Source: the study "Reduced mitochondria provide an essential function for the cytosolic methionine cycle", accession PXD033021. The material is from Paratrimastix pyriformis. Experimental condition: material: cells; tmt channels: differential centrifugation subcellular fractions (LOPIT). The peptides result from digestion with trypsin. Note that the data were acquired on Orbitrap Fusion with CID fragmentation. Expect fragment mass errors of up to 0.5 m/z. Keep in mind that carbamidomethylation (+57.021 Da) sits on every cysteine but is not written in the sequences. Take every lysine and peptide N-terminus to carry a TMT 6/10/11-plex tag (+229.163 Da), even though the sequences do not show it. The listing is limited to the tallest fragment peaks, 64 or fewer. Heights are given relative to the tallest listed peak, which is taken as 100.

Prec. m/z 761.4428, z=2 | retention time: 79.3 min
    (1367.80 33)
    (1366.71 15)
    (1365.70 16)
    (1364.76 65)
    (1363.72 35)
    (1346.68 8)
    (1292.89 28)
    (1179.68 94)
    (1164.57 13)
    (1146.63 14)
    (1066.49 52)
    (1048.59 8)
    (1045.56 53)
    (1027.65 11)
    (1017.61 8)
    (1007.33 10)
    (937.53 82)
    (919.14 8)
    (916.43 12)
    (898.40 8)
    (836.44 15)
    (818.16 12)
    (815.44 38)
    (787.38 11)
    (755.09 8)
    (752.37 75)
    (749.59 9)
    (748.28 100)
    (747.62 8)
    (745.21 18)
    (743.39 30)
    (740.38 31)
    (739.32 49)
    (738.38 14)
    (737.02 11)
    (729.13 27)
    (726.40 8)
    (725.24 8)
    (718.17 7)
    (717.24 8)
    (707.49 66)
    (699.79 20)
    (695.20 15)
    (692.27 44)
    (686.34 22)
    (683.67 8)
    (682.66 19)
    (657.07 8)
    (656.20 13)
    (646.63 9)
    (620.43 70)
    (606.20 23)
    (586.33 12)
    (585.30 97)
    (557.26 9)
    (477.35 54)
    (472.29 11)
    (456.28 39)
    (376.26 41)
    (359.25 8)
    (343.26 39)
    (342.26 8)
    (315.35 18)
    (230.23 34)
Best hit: ILETETQ[+0.9840]TK (confidence 99%)
Mods: deamidation on Q7 | Formula: C61[13C]8H118N12[15N]2O23 | Monoisotopic mass: 1520.8703 Da | Intensity explained: 49% | Bond coverage: 8 of 8 | From protein: Ras-related protein Rab (PAPYR_3083, A0ABQ8UNR5) | Residues: 184-192 | Organism: Paratrimastix pyriformis | Neutral mass: 1520.871 Da
Identified fragments:
    (1367.80 33) [?]
    (1366.71 15) [?]
    (1365.70 16) [?]
    (1364.76 65) [?]
    (1363.72 35) [?]
    (1346.68 8) [?]
    (1292.89 28) [?]
    (1179.68 94) [y8+]
    (1164.57 13) [?]
    (1146.63 14) [b8+]
    (1066.49 52) [y7+]
    (1048.59 8) [y7-H2O+]
    (1045.56 53) [b7+]
    (1027.65 11) [?]
    (1017.61 8) [a7+]
    (1007.33 10) [?]
    (937.53 82) [y6+]
    (919.14 8) [?]
    (916.43 12) [b6+]
    (898.40 8) [b6-H2O+]
    (836.44 15) [y5+]
    (818.16 12) [?]
    (815.44 38) [b5+]
    (787.38 11) [?]
    (755.09 8) [?]
    (752.37 75) [precursor-H2O++]
    (749.59 9) [?]
    (748.28 100) [?]
    (747.62 8) [?]
    (745.21 18) [?]
    (743.39 30) [?]
    (740.38 31) [?]
    (739.32 49) [?]
    (738.38 14) [?]
    (737.02 11) [?]
    (729.13 27) [?]
    (726.40 8) [?]
    (725.24 8) [?]
    (718.17 7) [?]
    (717.24 8) [?]
    (707.49 66) [y4+]
    (699.79 20) [?]
    (695.20 15) [?]
    (692.27 44) [?]
    (686.34 22) [b4+]
    (683.67 8) [?]
    (682.66 19) [?]
    (657.07 8) [?]
    (656.20 13) [?]
    (646.63 9) [?]
    (620.43 70) [?]
    (606.20 23) [?]
    (586.33 12) [b3+ isotope]
    (585.30 97) [b3+]
    (557.26 9) [a3+]
    (477.35 54) [y2+]
    (472.29 11) [?]
    (456.28 39) [b2+]
    (376.26 41) [y1+]
    (359.25 8) [y1-NH3+]
    (343.26 39) [b1+]
    (342.26 8) [?]
    (315.35 18) [a1+]
    (230.23 34) [?]